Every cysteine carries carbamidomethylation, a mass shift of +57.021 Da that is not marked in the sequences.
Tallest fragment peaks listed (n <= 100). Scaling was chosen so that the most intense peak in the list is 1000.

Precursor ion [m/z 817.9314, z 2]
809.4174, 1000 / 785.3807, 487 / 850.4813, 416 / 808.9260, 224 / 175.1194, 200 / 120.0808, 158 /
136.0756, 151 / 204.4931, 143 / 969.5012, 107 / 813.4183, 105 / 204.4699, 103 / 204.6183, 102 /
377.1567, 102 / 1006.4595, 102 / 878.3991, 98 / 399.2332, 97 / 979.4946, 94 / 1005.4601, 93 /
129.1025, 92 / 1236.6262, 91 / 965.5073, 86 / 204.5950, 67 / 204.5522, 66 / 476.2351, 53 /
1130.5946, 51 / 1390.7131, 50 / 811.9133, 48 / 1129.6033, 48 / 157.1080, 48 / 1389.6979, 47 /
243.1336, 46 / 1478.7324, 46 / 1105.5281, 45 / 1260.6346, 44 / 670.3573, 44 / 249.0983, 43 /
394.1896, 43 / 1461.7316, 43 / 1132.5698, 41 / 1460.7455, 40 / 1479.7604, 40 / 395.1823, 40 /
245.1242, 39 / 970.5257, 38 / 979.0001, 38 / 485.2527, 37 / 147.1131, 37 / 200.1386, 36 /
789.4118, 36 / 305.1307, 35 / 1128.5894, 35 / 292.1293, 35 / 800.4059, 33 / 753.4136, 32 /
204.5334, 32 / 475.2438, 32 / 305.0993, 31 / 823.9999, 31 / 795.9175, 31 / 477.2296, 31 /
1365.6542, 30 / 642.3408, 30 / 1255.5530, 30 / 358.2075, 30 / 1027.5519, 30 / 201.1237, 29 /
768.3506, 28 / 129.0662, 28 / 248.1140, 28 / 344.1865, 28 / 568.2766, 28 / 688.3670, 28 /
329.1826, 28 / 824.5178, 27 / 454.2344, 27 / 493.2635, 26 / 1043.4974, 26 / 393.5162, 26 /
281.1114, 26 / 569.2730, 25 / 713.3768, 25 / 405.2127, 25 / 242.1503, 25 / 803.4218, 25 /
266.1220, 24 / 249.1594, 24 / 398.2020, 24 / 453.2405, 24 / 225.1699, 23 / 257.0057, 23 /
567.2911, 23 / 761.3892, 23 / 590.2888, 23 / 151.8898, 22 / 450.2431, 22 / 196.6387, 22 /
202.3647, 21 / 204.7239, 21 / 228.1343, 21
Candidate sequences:
#1 RIEAAEDIAYQLSR [0.99]
Elemental formula: C70H115N21O24
Share of listed intensity explained: 53%
Backbone bonds with an ion: 9 of 13
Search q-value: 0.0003
Protein's organism: Psylliodes chrysocephalus
Precursor neutral mass: 1633.848 Da
Peak labels: y1 175.1194; y7 850.4813; y8 965.5073; y11 1236.6262; y12 1365.6542; y13 1478.7324; b3 399.2332; b6 670.3573; b7 785.3807; b9 969.5012; b9^2 485.2527; b10 1132.5698; b11 1260.6346; b13 1460.7455; y1-H2O 157.1080; y2-NH3 245.1242; y3-NH3 358.2075; y13-NH3 1461.7316; b4-NH3 453.2405; b7-NH3 768.3506; precursor-H2O^2 808.9260; precursor-NH3^2 809.4174; internal-LS 201.1237; internal-QL 242.1503; internal-IE 243.1336; internal-YQ 292.1293; internal-QLS 329.1826; internal-YQL 405.2127; Y immonium 136.0756

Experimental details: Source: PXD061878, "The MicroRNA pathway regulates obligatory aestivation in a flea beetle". The sample originates from Psylliodes chrysocephalus. Sample details: material: whole body, adult females (pool of 4). Digest: trypsin. The mass spectrometer used was Q Exactive, with HCD as the fragmentation method.